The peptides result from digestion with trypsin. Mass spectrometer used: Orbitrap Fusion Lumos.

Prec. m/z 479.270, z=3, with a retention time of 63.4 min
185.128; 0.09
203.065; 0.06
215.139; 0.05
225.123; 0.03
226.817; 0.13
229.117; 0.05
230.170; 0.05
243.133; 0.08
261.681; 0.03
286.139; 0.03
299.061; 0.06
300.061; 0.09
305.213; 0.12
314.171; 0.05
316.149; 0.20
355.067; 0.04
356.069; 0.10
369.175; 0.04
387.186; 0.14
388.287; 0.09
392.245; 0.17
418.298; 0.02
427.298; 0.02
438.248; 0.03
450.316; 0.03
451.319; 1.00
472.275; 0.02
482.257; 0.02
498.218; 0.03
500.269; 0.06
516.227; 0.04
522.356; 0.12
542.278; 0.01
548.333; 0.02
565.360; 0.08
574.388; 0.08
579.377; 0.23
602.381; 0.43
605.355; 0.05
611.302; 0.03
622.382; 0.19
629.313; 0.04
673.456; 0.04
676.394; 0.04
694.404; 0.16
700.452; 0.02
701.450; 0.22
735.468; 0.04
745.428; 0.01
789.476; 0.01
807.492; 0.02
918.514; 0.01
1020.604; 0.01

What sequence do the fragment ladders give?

The uncharged mass of the precursor at m/z 479.270 (3+) is 1434.788 Da.

y series, reading in from the C-terminus, initial value water plus a proton (19.018):
y1 451.319: +432.301 = K(+304.21)
y2 522.356: +71.037 = A
y3 579.377: +57.021 = G
y4 694.404: +115.027 = D
y5 807.492: +113.088 = L/I
The last y ion falls 628.30 short of MH+, which corresponds to residues not identified by this step

b series | from N-terminus | start H+ (1.007):
b2 203.065: +202.058 = perhaps A + M, or C + V, or D + S (order unknown)
b3 316.149: +113.084 = L/I
b4 387.186: +71.037 = A
b5 500.269: +113.083 = L/I
b6 629.313: +129.044 = E

So far the sequence reads <202.058>LALELDGAK(tmtpro), with masses in place of the unread parts. Mass does not tell L from I, so L stands for either.

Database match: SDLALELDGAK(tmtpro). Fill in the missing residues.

202.058 Da is SD, whose residues add up to 202.059.
Its calculated mass is 1434.789 Da, and the precursor gives 1434.788.

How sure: 0.99
Peak assignments: 451.319: y1, 579.377: y3, 316.149: b3, 694.404: y4, 387.186: b4, 305.213: tag ion, 522.356: y2, 185.128: int(LA), 243.133: int(LE), 500.269: b5, 203.065: b2, 215.139: int(LE-CO), 229.117: int(DL), 314.171: int(ALE), 676.394: y4-H2O, 629.313: b6, 369.175: b4-H2O, 225.123: int(LE-H2O), 611.302: b6-H2O, 286.139: int(LDG), 261.681: y2++, 807.492: y5, 472.275: a5, 482.257: b5-H2O, 789.476: y5-H2O, 918.514: y6-H2O